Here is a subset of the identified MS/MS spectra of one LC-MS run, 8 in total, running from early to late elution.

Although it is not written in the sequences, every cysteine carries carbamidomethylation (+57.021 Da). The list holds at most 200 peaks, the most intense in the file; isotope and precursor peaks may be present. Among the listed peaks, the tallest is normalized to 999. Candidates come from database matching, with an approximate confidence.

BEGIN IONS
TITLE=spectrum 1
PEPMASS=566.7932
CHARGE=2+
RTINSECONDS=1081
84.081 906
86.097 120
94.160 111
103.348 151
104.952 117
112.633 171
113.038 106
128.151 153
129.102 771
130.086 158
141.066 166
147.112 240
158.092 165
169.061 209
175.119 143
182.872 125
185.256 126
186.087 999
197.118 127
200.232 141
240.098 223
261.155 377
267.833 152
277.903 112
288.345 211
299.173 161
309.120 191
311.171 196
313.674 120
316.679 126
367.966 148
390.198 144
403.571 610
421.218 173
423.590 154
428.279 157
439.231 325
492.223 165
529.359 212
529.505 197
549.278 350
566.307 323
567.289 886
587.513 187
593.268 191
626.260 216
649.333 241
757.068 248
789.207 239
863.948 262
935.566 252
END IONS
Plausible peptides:
1. ANANLMKENK (99%)
Residues whose order the peaks leave open: A1-N2, A3-L5, M6-K7
Annotation: b2+ 186.087 | imm K-NH3 84.081 | y1-H2O+ 129.102 | y2+ 261.155 | y5+ 649.333 | y1+ 147.112 | b3-NH3+ 240.098 | b2-NH3+ 169.061 | a2+ 158.092 | int. ANL 299.173 | y1-NH3+ 130.086 | y3+ 390.198 | imm L/I 86.097

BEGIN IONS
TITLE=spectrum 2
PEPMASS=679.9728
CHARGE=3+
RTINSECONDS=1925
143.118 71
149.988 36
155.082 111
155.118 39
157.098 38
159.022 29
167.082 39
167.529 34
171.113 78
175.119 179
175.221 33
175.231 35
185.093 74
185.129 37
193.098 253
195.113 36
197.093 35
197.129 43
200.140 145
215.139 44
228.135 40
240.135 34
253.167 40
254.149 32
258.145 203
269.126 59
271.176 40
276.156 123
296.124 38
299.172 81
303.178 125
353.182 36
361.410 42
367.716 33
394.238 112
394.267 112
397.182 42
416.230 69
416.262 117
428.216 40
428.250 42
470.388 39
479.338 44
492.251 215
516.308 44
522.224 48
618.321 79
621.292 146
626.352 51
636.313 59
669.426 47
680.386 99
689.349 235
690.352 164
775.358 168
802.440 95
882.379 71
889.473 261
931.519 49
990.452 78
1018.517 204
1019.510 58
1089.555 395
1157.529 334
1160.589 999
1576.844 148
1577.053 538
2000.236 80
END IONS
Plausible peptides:
1. GYPGNQTYPSSQHVMDEK (90%)
Residues whose order the peaks leave open: G1-N5, Q6-Y8, P9-H13, M15-D16, E17-K18
Annotation: y10+ 1157.529 | a2+ 193.098 | y2-H2O+ 258.145 | y13++ 775.358 | y5+ 621.292 | y2+ 276.156 | y4+ 522.224

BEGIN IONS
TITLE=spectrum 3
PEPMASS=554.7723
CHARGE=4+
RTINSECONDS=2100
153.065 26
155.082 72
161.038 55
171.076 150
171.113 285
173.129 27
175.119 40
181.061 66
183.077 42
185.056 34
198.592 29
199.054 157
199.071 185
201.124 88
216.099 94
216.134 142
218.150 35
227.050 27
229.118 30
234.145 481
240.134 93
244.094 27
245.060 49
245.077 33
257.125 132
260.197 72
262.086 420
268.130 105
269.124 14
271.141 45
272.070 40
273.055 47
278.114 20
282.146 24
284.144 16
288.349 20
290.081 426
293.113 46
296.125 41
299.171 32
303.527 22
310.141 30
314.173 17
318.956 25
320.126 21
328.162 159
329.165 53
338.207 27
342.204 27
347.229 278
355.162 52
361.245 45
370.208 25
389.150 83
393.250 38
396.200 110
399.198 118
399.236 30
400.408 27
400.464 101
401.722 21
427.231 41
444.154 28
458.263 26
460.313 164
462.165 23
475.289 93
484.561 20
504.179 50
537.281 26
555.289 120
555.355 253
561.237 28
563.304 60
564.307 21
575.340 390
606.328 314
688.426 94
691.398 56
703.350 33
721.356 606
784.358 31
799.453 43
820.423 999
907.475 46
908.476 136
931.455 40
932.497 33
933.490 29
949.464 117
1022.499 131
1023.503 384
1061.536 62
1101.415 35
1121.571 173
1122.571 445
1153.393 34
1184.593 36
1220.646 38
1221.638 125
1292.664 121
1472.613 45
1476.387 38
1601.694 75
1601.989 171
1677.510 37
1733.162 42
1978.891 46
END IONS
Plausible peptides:
1. NEKPGGGSNGEKEDELDILSK (90%)
Residues whose order the peaks leave open: N1-E2, K3-K12, D14-E15, S20-K21
Annotation: y2+ 234.145 | y5+ 575.340 | y3+ 347.229 | y4+ 460.313 | y2-H2O+ 216.134 | y6+ 688.426 | a2+ 216.099 | y9+ 1061.536 | b3-NH3+ 355.162 | y7-H2O+ 799.453 | y8+ 932.497 | b2+ 244.094
Likely co-fragmented peptide: CEVDMNTLK [z=2] - y2+ 260.197 | b2+ 290.081 | y3+ 361.245 | b3+ 389.150 | y4+ 475.289 | b4+ 504.179 | y5+ 606.328 | y6+ 721.356 | y7+ 820.423 | y8+ 949.464

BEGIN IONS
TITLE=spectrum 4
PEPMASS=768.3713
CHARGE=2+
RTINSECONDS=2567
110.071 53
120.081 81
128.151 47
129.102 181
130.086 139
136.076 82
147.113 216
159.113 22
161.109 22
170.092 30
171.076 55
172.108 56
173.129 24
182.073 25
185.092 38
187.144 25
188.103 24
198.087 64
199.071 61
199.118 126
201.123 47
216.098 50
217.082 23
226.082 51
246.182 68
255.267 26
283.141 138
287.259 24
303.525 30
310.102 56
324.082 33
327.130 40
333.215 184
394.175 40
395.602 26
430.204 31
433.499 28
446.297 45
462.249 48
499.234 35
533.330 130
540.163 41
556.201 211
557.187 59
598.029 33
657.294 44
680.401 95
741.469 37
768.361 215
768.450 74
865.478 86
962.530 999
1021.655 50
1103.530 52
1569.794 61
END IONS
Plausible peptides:
1. QSENDPGQFSISVK (99%)
Residues whose order the peaks leave open: Q1-S2, E3-D5, G7-Q8
Annotation: y9+ 962.530 | y1+ 147.113 | b5-H2O+ 556.201 | y3+ 333.215 | y1-H2O+ 129.102 | y1-NH3+ 130.086 | int. PGQ 283.141 | y5+ 533.330 | y6+ 680.401 | y8+ 865.478 | imm F 120.081 | y2+ 246.182 | b2-H2O+ 198.087 | b2-NH3+ 199.071 | b5-NH3+ 557.187 | b2+ 216.098 | int. SI 201.123 | y4+ 446.297 | b3-H2O+ 327.130 | int. SI-CO 173.129 | a2+ 188.103 | int. SE 217.082

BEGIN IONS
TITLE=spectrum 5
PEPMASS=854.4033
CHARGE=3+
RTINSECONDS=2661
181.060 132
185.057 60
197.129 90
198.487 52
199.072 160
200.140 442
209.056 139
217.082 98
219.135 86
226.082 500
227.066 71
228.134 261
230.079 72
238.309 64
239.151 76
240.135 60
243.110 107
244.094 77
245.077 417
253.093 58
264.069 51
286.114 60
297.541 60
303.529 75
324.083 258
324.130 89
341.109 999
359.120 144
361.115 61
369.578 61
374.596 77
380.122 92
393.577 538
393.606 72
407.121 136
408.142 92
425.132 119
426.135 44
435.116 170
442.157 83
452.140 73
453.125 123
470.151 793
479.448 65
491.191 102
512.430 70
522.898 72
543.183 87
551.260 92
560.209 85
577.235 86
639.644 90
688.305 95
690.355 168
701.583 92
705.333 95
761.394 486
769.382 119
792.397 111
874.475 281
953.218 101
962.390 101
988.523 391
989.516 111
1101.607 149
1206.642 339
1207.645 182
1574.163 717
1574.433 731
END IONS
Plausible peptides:
1. ENDEYYGNNQKPVIQHDAINLS (90%)
Residues whose order the peaks leave open: E1-N2, E4-Y6, G7-K11, P12-Q15, H16-N20, L21-S22
Annotation: b3-H2O+ 341.109 | b4-H2O+ 470.151 | b2-H2O+ 226.082 | y11+ 1206.642 | y16++ 874.475 | y11+ 13C 1207.645 | int. PVIQHD 690.355 | b3+ 359.120 | y7+ 769.382 | int. DEY 408.142 | int. HDA 324.130 | y2+ 219.135 | b2+ 244.094 | b2-NH3+ 227.066 | int. GNN 286.114

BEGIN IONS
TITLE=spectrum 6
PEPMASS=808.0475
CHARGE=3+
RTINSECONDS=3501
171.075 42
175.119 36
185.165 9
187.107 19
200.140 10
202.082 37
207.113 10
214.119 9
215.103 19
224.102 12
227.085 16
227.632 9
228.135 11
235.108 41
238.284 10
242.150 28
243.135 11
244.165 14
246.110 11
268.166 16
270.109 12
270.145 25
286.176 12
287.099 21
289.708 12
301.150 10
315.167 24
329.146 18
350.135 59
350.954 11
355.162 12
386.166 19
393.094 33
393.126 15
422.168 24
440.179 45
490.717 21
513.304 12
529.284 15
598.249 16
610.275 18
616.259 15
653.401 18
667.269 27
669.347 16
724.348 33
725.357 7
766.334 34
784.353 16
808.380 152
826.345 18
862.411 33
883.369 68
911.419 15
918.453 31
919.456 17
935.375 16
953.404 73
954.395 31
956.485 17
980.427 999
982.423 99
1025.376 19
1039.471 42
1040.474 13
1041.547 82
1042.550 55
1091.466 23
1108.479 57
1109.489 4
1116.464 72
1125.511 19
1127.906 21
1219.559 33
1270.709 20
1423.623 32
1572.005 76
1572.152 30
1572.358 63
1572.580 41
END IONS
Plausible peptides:
1. (-17.03)-QSASTGTSVVVSNLQPGSECQFR (90%)
Residues whose order the peaks leave open: Q1-A3, S4-T7, S8-L14, S18-E19, C20-F22
Annotation: y8+ 980.427 | y7+ 883.369 | y9+ 1108.479 | b5-H2O+ 440.179 | a2+ 171.075 | int. SN 202.082 | y1+ 175.119 | int. LQ 242.150 | int. SNL 315.167 | y9-NH3+ 1091.466 | y8++ 490.717 | int. SV 187.107 | y4+ 610.275 | y6+ 826.345 | b9-H2O+ 784.353 | int. SVV-H2O 268.166 | b7-H2O+ 598.249 | b7+ 616.259 | b3+ 270.109 | int. SVV 286.176 | int. SAS 246.110 | int. NL 228.135 | int. VSN 301.150 | int. NL-CO 200.140 | y9+ 13C 1109.489

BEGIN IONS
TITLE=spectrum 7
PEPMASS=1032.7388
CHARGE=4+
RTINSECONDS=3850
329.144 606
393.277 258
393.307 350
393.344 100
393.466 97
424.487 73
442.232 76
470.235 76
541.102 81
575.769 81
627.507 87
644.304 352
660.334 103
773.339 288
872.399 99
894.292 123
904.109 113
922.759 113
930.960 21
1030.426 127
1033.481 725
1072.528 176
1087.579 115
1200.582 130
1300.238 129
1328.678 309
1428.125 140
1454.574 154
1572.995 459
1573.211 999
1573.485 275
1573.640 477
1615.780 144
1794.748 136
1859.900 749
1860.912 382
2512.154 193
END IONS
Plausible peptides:
1. NVDIEDNETYVNYLQEESLPFTADKQSLVESSHDAK (90%)
Residues whose order the peaks leave open: N1-D3, E5-T9, Y10-L19, P20-F21, T22-D24, S27-L28, H33-K36
Annotation: y17+ 1859.900 | b3+ 329.144 | y17+ 13C 1860.912 | y6+ 644.304 | y12+ 1328.678 | y7+ 773.339 | y10+ 1072.528 | y15+ 1615.780 | y11+ 1200.582 | b9+ 1030.426 | int. PFTADK 660.334 | y8+ 872.399 | y4+ 470.235 | b4+ 442.232

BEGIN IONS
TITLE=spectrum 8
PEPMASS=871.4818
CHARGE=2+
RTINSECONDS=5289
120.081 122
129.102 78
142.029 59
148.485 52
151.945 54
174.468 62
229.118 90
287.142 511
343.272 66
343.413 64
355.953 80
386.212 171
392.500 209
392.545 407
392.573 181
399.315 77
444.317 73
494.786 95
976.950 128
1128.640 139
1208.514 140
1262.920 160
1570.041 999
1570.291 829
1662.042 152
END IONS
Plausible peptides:
1. (+42.01)-MLVEVTCPVNIALLK (90%)
Residues whose order the peaks leave open: M1-L2, E4-V5, T6-I11, A12-K15
Annotation: b2+ 287.142 | b3+ 386.212 | y10+ 1128.640 | y1-H2O+ 129.102 | y4+ 444.317

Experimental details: Sample origin: Schistosoma mansoni. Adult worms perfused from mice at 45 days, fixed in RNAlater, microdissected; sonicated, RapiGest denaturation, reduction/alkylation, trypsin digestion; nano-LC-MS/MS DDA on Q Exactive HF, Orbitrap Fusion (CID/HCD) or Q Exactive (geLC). The sample: material: esophageal fragment; time: adult, 45 days after mouse infection. The protease here was trypsin.